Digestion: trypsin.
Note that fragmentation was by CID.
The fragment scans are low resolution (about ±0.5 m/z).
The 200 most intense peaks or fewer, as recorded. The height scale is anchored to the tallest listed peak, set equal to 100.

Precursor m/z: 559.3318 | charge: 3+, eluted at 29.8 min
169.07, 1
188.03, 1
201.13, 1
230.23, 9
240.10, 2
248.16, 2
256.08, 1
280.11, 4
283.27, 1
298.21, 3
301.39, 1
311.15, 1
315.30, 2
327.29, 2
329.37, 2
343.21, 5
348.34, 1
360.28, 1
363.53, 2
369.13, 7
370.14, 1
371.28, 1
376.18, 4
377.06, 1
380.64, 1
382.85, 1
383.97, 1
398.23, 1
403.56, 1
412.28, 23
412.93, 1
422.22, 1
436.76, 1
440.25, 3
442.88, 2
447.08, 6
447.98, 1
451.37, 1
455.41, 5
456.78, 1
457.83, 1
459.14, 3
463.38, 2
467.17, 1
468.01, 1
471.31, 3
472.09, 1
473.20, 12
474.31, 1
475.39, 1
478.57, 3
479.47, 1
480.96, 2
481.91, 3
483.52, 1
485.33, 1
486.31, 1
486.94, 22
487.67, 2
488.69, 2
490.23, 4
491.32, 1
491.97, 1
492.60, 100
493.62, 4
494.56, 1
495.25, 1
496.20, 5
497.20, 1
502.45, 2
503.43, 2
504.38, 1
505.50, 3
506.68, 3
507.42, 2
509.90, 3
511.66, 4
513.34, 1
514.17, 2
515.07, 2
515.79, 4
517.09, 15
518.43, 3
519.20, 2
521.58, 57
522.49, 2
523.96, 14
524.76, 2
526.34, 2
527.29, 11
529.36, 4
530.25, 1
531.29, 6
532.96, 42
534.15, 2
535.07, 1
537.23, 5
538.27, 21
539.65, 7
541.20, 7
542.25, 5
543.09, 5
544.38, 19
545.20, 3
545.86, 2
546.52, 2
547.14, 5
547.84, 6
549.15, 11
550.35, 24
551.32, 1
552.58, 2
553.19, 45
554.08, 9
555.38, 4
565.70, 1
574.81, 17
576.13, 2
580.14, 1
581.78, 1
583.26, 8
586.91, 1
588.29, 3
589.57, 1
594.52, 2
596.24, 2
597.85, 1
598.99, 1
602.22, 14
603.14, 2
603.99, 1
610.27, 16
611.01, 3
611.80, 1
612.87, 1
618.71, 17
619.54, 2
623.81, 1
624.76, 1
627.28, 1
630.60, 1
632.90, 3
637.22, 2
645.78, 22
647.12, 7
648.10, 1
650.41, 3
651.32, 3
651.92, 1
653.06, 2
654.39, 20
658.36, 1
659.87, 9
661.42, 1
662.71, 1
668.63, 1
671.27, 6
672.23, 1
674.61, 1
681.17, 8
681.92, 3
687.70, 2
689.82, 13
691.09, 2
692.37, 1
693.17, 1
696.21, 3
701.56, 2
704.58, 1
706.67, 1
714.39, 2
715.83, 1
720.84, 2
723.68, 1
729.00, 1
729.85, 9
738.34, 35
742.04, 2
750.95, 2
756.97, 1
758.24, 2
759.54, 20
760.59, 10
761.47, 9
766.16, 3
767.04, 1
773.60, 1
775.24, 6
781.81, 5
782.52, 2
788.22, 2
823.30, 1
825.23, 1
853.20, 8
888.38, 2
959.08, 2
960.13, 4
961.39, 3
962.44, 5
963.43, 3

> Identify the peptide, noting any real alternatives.
[Acetyl]-ASPAAASVRPPRPK[TMT6plex] (confidence 0.99)

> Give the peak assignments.
298.21 = b3+, 369.13 = b4+, 370.14 = b4+ isotope, 412.28 = y5++ or a5+, 440.25 = b5+, 473.20 = y2+, 474.31 = y2+ isotope, 492.60 = y12+++, 521.58 = y13+++, 553.19 = p-H2O+++, 602.22 = b12++, 618.71 = y9++, 654.39 = y10++, 681.17 = y11-H2O++, 689.82 = y11++, 738.34 = y12++

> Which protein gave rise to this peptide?
PRKR-interacting protein 1 (Prkrip1, Q9CWV6), residues 2 to 15.